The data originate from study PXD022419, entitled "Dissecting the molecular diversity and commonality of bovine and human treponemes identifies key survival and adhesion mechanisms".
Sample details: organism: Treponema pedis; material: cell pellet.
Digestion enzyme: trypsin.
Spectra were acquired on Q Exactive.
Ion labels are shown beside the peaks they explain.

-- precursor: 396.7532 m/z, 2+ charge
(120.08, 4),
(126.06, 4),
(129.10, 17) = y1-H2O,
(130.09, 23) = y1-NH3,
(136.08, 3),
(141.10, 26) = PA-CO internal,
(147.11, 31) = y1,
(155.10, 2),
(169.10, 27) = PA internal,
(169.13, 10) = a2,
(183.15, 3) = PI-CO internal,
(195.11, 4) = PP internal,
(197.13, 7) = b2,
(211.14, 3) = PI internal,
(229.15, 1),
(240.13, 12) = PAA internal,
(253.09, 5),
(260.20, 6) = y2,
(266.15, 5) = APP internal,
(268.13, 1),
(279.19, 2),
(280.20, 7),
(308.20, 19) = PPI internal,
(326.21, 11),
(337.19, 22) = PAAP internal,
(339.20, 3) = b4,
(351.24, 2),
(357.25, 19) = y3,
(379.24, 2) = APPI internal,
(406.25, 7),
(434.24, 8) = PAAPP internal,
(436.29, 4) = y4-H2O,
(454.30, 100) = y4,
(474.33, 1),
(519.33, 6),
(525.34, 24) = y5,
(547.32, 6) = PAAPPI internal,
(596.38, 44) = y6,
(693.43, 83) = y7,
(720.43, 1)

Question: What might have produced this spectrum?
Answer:
#1 VPAAPPIK, probability 99%

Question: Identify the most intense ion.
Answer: The peak at m/z 454.30 is assigned to y4, which represents the last 4 residues (PPIK), charge 1+.

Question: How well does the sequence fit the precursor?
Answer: The calculated m/z is 396.7525, so the error is +1.7 ppm.

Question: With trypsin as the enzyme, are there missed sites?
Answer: Count: 0.

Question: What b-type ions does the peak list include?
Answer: b2 and b4.